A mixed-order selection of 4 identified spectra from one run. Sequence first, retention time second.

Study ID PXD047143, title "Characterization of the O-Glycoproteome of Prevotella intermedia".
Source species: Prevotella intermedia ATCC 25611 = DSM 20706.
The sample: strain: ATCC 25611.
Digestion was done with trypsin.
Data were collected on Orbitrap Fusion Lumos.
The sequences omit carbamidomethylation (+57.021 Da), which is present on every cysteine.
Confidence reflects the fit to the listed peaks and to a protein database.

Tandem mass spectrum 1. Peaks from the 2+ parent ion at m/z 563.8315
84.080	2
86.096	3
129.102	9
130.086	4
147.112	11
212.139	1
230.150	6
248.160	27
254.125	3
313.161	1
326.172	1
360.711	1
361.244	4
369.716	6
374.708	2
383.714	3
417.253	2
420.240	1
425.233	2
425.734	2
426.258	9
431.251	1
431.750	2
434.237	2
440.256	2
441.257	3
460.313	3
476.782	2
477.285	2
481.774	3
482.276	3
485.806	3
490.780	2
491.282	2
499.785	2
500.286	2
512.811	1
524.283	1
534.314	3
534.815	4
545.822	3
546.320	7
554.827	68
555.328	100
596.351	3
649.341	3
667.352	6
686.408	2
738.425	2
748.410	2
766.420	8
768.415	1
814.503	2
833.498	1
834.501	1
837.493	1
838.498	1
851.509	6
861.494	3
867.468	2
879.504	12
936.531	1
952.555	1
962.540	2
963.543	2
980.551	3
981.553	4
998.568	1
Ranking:
1) (+42.01)-NRKPEVITK: 0.85
2) other: 0.15
Assigned peaks:
Imm-K-NH3	84.080
Imm-L/I	86.096
y1-H2O	129.102
y1-NH3	130.086
y1	147.112
y2-H2O	230.150
y2	248.160
b2	313.161
int PEV	326.172
y3	361.244
b6-H2O^2	374.708
b6^2	383.714
b7-H2O^2	431.251
b7^2	440.256
b3	441.257
y4	460.313
b8-H2O^2	481.774
y8^2	485.806
b8^2	490.780
b8^2 iso1	491.282
precursor-H2O^2	554.827
b5-H2O	649.341
b5	667.352
y6	686.408
a6	738.425
b6-H2O	748.410
b6	766.420
y7	814.503
a7	851.509
b7-H2O	861.494
b7	879.504
a8	952.555
b8-H2O	962.540
b8-H2O iso1	963.543
b8	980.551
b8 iso1	981.553
Retention time: 20.1 min

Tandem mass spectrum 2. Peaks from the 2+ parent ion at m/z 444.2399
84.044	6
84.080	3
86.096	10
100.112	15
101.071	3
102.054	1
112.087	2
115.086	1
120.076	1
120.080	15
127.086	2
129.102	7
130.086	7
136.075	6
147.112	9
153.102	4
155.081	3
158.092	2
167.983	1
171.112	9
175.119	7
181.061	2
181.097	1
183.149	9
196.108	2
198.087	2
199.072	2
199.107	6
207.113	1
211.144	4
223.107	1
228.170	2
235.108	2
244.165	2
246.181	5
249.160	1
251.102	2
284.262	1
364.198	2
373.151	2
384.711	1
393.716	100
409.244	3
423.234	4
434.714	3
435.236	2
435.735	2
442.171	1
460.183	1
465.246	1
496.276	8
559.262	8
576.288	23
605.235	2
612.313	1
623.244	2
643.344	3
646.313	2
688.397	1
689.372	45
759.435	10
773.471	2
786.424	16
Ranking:
1) TPLH(+15.99)TFR: 0.90
Assigned peaks:
Imm-L/I	86.096
Imm-R-NH3	112.087
Imm-F	120.080
y1-NH3	158.092
a2	171.112
y1	175.119
b2-H2O	181.097
int PL-CO	183.149
b2	199.107
int PL	211.144
int PLH(+15.99)	364.198
y6-H2O^2	384.711
y6^2	393.716
y3	423.234
precursor-H2O^2	435.236
precursor-H2O^2 iso1	435.735
b4	465.246
y4-NH3	559.262
y4	576.288
int PLH(+15.99)TF	612.313
y5	689.372
y6	786.424
Retention time: 27.8 min

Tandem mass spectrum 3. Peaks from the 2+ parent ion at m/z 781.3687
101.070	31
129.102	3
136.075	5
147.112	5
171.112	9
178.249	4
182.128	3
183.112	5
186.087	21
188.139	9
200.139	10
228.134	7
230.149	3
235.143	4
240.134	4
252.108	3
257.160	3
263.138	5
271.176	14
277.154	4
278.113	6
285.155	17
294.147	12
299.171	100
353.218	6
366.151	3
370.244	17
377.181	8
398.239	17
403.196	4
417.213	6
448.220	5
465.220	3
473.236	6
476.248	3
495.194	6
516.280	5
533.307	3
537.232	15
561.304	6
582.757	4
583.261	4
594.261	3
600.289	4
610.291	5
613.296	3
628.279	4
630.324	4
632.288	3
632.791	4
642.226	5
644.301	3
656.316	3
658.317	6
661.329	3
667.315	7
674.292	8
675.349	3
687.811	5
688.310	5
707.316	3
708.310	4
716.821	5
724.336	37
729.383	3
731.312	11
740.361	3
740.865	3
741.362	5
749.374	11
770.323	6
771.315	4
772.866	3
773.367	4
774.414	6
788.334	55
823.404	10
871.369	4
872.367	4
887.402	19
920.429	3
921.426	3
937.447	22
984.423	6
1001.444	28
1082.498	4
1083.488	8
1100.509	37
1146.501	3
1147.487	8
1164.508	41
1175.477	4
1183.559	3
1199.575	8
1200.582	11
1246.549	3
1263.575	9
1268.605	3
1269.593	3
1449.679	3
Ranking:
1) IGQVYNVGGHNEM(+15.99)K: 0.90
Assigned peaks:
Imm-Q	101.070
y1-H2O	129.102
Imm-Y	136.075
y1	147.112
b2	171.112
int GQ	186.087
int QV-CO	200.139
int QV	228.134
y2-CH4SO	230.149
int VY-CO	235.143
int HN	252.108
int VY	263.138
a3	271.176
int YN	278.113
int GQV	285.155
y2	294.147
b3	299.171
int GGHN	366.151
a4	370.244
int VYN	377.181
b4	398.239
int GQVY	448.220
y4-CH4SO	473.236
int VYNV	476.248
a5	533.307
y4	537.232
b5	561.304
y10^2	582.757
y10^2 iso1	583.261
y11-CH4SO^2	600.289
y5-CH4SO	610.291
y11^2	632.288
y11^2 iso1	632.791
b6-NH3	658.317
y6-CH4SO	667.315
y5	674.292
b6	675.349
y12-NH3^2	687.811
y12-NH3^2 iso1	688.310
y7-CH4SO	724.336
y6	731.312
precursor-CH4SO^2	749.374
y7-H2O	770.323
precursor-NH3^2	772.866
precursor-NH3^2 iso1	773.367
b7	774.414
y7	788.334
y8-CH4SO	823.404
y8	887.402
y9-CH4SO	937.447
y9-NH3	984.423
y9	1001.444
y10-CH4SO	1100.509
y10-H2O	1146.501
y10-NH3	1147.487
y10	1164.508
y11-CH4SO	1199.575
y11-CH4SO iso1	1200.582
y11-NH3	1246.549
y11	1263.575
b12	1268.605
Retention time: 23.6 min

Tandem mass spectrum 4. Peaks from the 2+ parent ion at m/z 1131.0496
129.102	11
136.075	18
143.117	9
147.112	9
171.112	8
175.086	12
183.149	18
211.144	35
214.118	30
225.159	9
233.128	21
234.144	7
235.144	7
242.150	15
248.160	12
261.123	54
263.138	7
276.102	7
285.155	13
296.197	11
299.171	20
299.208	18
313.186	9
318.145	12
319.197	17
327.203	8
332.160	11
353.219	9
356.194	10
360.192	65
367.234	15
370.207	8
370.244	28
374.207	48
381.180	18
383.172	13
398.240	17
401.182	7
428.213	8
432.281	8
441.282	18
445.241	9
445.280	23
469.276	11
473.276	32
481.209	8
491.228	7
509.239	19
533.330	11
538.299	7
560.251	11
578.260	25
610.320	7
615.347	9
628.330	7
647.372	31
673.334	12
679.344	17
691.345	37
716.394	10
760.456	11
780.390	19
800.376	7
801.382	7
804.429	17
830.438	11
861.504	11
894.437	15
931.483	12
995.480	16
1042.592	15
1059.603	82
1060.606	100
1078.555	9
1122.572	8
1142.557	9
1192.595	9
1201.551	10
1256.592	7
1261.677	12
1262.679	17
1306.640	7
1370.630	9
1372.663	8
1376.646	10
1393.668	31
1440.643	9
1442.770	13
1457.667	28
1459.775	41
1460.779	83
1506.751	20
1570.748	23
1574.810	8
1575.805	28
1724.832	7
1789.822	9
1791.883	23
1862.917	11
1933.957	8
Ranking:
1) IPYVW(+31.99)ISNNFTNTGIQM(+15.99)SK: 0.90
Assigned peaks:
y1-H2O	129.102
Imm-Y	136.075
y1	147.112
a2	183.149
b2	211.144
y2	234.144
int GIQ	299.171
b3-H2O	356.194
int PYV	360.192
b3	374.207
y3	381.180
y4-CH4SO	445.241
a4	445.280
b4	473.276
int YVW(+31.99)	481.209
y4-H2O	491.228
y4	509.239
int PYVW(+31.99)	578.260
y6-CH4SO	615.347
b5-H2O	673.334
y6	679.344
b5	691.345
y7-CH4SO	716.394
y7	780.390
b6	804.429
y8-CH4SO	830.438
y8	894.437
y9-CH4SO	931.483
y9	995.480
y10-CH4SO	1078.555
y10	1142.557
y11-CH4SO	1192.595
y11	1256.592
y12-CH4SO	1306.640
y12	1370.630
y13-CH4SO	1393.668
y13-NH3	1440.643
y13	1457.667
y14-CH4SO	1506.751
y14	1570.748
y15-CH4SO	1724.832
b16-H2O	1862.917
Retention time: 46.2 min